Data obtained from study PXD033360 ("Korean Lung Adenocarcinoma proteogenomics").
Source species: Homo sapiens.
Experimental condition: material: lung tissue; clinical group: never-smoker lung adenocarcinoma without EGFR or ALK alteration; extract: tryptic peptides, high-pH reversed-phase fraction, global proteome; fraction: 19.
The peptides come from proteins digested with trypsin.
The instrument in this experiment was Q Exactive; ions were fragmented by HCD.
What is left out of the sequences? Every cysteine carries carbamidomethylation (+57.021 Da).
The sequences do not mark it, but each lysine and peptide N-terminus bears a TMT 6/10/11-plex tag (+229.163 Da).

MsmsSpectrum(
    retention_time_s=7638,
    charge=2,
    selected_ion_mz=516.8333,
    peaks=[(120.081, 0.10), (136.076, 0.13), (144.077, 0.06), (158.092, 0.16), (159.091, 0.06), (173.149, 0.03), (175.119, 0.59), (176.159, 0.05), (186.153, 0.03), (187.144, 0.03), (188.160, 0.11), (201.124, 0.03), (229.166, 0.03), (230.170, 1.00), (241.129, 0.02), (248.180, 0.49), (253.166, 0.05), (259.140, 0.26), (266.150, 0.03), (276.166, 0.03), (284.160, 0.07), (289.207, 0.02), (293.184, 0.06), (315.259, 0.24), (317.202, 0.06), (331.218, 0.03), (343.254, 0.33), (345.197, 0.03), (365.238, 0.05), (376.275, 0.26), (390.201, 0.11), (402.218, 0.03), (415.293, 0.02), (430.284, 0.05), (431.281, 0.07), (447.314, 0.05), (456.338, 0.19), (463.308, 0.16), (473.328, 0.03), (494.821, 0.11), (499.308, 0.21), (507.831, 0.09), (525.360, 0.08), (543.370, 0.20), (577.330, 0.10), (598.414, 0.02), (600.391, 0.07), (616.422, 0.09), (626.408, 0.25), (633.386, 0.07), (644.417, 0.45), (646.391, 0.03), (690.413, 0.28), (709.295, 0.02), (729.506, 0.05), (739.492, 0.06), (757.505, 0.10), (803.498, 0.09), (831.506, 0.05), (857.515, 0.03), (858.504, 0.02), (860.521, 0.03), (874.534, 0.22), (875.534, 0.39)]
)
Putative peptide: IISTITR
Probability correct: 0.85
Competing matches: LLSTLTR (0.10)
Chemical formula: C43[13C]4H86N11[15N]O13
Calculated monoisotopic mass: 1031.6542 Da
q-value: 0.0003
Order taken from the database: none
Labelled peaks for the first candidate:
- 158.09: y1-NH3
- 175.12: y1
- 201.12: IS internal
- 230.17: cleaved tag
- 259.14: y2-NH3
- 276.17: y2
- 315.26: a1
- 343.25: b1
- 456.34: b2
- 507.83: parent-H2O++
- 525.36: b3-H2O
- 543.37: b3
- 577.33: y5
- 616.42: a4
- 626.41: b4-H2O
- 644.42: b4
- 690.41: y6
- 729.51: a5
- 739.49: b5-H2O
- 757.51: b5